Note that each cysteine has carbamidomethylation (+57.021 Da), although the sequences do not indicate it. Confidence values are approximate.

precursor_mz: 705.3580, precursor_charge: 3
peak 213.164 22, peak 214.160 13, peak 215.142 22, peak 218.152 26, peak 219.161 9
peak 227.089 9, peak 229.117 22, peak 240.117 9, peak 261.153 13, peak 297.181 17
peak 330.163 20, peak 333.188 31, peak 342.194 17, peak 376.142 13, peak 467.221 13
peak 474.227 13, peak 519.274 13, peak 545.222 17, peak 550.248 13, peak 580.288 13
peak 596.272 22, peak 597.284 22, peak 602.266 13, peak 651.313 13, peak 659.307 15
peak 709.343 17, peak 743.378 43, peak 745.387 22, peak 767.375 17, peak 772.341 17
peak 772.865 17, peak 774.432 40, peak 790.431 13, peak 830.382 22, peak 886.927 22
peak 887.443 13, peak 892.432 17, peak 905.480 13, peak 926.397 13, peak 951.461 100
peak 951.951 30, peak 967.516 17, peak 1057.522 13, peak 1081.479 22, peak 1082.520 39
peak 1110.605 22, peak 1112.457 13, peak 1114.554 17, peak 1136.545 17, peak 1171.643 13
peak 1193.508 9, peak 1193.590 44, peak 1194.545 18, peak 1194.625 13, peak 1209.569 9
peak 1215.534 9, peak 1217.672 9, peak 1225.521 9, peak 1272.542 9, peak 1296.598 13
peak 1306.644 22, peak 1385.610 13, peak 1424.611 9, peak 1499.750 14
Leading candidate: IVEIDTHIGCAMSGLIADAK
Estimated confidence: fairly high, 90%
Also possible: none
Mass error: -1.2 ppm | Intensity explained: 28% | Bond coverage: 9 of 19 | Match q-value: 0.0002
Ions assigned: y(18)^2 951.46, y(8) 774.43, y(2) 218.15, y(13) 1306.64, y(12)^2 597.28, b(2) 213.16, y(16)^2 830.38, y(17)^2 886.93, int. IDT 330.16, y(11) 1136.55, int. IDTH 467.22, y(9) 905.48

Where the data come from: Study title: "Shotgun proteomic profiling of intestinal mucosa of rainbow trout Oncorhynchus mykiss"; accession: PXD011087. Sample source (organism): Oncorhynchus mykiss. Conditions of this sample: material: posterior intestinal mucosa; treatment: Yersinia ruckeri biotype 1 (CSF007-82) bath exposure; time: 3 days post exposure; extract: FASP tryptic digest. Protein digestion was performed with trypsin. The data come from TripleTOF 5600.